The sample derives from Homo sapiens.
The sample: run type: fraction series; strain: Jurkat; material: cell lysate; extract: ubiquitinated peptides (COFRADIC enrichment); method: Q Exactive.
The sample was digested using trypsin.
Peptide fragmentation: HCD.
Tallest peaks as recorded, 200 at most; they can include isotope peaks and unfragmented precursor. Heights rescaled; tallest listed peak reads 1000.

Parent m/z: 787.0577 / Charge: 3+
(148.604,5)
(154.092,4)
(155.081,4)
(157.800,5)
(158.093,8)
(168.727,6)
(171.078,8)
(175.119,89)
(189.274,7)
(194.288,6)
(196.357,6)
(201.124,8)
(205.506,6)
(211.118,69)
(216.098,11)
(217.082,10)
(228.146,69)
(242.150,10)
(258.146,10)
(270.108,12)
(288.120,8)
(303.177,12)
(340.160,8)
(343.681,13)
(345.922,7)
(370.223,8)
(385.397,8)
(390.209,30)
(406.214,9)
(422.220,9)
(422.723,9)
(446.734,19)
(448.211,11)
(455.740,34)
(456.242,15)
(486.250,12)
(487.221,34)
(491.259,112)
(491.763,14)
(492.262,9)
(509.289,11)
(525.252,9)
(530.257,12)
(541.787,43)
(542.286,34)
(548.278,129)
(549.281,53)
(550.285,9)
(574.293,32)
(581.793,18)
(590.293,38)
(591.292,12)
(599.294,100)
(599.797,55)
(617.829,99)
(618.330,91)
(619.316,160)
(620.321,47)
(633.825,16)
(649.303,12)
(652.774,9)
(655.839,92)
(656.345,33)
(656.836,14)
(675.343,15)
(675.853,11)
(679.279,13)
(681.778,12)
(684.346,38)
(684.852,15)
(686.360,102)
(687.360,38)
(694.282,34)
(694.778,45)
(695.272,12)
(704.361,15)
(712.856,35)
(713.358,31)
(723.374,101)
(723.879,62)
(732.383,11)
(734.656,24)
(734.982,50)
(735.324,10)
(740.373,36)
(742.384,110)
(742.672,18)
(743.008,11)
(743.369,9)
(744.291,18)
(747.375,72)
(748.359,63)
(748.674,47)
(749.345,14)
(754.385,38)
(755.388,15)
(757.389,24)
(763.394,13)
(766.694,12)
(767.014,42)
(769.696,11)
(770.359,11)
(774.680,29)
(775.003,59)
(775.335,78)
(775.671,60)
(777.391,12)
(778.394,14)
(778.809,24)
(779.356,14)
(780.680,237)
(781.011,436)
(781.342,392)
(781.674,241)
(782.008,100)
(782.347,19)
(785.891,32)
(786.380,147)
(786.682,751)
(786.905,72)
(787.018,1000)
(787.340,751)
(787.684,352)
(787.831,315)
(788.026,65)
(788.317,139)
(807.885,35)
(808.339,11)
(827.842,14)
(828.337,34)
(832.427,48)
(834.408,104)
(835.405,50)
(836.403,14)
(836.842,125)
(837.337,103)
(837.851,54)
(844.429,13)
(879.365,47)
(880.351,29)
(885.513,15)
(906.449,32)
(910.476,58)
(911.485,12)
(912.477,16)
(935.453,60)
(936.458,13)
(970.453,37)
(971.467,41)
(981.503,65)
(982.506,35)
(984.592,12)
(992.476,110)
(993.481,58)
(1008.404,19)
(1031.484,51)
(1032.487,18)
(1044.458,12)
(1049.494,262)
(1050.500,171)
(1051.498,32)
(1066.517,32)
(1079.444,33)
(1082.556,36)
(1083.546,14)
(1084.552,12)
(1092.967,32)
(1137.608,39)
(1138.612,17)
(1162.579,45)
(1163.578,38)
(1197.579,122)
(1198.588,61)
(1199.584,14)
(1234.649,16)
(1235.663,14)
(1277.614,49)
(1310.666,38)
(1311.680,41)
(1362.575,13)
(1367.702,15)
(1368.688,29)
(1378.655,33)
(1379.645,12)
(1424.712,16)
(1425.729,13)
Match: ARPPSGSSK(+42.01)ATDLGGTSQAGTSQR (95%)
Precursor mass error: -0.5 ppm
Measured neutral mass: 2358.151 Da
Stretches of unproven order: A1-R2, P3-S5, G6-S8
Assignments:
158.093  y1-NH3
175.119  y1
211.118  b2-NH3
216.098  internal SQ
217.082  internal TD
228.146  b2
242.150  internal K(+42.01)A
258.146  internal SK(+42.01)
270.108  internal ATD-H2O
288.120  internal ATD
303.177  y2
390.209  y3
446.734  b9-H2O++
455.740  b9++
456.242  b9++ iso1
491.259  y4
492.262  y4 iso1
509.289  b5
525.252  y11++
541.787  b11++
542.286  b11++ iso1
548.278  y5
549.281  y5 iso1
550.285  y5 iso2
581.793  y12++
590.293  b12-H2O++
599.294  b12++
599.797  b12++ iso1
619.316  y6
620.321  y6 iso1
655.839  b13++
656.345  b13++ iso1
675.343  b14-H2O++
684.346  b14++
684.852  b14++ iso1
712.856  b15++
713.358  b15++ iso1
740.373  b8
747.375  y7
754.385  b16-H2O++
763.394  b16++
834.408  y8
835.405  y8 iso1
836.403  y8 iso2
906.449  b19++
910.476  b9
911.485  b9 iso1
935.453  y9
936.458  y9 iso1
981.503  b10
982.506  b10 iso1
992.476  y10
993.481  y10 iso1
1031.484  y11-H2O
1032.487  y11-H2O iso1
1049.494  y11
1050.500  y11 iso1
1051.498  y11 iso2
1066.517  y22++
1082.556  b11
1162.579  y12
1163.578  y12 iso1
1197.579  b12
1198.588  b12 iso1
1199.584  b12 iso2
1277.614  y13
1310.666  b13
1311.680  b13 iso1
1367.702  b14
1378.655  y14
1424.712  b15